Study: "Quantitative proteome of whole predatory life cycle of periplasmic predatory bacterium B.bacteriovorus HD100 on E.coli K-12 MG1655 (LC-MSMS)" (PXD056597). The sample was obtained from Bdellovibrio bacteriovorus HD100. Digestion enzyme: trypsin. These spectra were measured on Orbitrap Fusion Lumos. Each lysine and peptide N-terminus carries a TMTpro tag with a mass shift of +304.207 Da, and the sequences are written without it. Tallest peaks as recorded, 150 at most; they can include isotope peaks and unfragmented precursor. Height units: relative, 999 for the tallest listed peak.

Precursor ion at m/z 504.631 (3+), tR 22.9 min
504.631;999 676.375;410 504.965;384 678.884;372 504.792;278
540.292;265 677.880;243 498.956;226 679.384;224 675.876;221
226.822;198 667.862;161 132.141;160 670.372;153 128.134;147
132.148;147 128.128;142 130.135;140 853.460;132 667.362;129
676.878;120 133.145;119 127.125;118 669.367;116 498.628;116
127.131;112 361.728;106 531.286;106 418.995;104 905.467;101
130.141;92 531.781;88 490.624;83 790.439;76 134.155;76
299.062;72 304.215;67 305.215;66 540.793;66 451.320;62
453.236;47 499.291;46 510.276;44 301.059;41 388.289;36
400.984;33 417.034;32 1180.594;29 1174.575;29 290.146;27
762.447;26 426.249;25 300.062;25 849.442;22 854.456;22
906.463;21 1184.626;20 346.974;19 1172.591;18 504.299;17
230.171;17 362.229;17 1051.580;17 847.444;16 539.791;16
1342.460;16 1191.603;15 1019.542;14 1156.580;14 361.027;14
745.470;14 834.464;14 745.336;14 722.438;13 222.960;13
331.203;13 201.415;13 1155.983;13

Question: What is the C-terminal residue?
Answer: K, that is, lysine.

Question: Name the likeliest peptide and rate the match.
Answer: RAEEDRK, confident

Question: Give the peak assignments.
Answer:
  127.125 tag reporter
  127.131 tag reporter
  128.128 tag reporter
  128.134 tag reporter
  130.135 tag reporter
  130.141 tag reporter
  132.141 tag reporter
  132.148 tag reporter
  133.145 tag reporter
  134.155 tag reporter
  304.215 y2²⁺
  305.215 cleaved tag
  331.203 b3²⁺
  361.728 y3²⁺
  362.229 y3²⁺ 13C
  426.249 y4²⁺
  451.320 y1
  453.236 b5²⁺
  498.628 p-H2O³⁺
  498.956 p-NH3³⁺
  499.291 p-NH3³⁺ 13C
  504.631 p³⁺
  504.965 p³⁺ 13C
  531.286 b6²⁺
  762.447 a4
  790.439 b4
  834.464 y4-NH3
  905.467 b5
  906.463 b5 13C
  1051.580 y6

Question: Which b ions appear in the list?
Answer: b3, b4, b5 and b6.

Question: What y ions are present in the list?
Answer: y1, y2, y3, y4 and y6.